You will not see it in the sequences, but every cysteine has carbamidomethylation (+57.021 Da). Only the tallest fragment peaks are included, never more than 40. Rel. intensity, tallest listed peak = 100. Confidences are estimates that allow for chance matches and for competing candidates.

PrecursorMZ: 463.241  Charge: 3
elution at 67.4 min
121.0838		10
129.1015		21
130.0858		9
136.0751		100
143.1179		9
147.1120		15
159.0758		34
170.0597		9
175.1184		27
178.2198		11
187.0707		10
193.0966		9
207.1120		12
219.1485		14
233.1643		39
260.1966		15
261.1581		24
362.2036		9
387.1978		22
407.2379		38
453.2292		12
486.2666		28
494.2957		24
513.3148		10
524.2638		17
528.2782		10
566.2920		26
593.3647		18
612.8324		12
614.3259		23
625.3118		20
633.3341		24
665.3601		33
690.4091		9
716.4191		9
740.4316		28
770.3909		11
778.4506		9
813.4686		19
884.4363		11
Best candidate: YGLGLNHFVPDR (99%)
Mods: none; Molecular formula: C64H94N18O17; Monoisotopic mass: 1386.7044 Da; Explained intensity: 31%; Bonds covered: 7 of 11; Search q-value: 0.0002; Organism: Homo sapiens; Neutral mass: 1386.701 Da; Termini: one end was not made by the enzyme; Residues whose order the peaks leave open: G2-L5, P10-D11
Labelled peaks: 136.0751: immonium Y | 486.2666: y4 | 175.1184: y1 | 633.3341: y5 | 387.1978: y3 | 612.8324: y11(2+) | 884.4363: y7 | 770.3909: y6 | 193.0966: a2

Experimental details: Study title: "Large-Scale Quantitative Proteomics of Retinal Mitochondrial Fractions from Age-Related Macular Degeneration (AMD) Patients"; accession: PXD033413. Origin (species): Homo sapiens. Sample details: material: retinal pigment epithelium, organelle-enriched fraction; clinical group: early AMD (Minnesota Grading System stage 2). The proteins were cleaved with trypsin. Spectra were acquired on Orbitrap Fusion Lumos.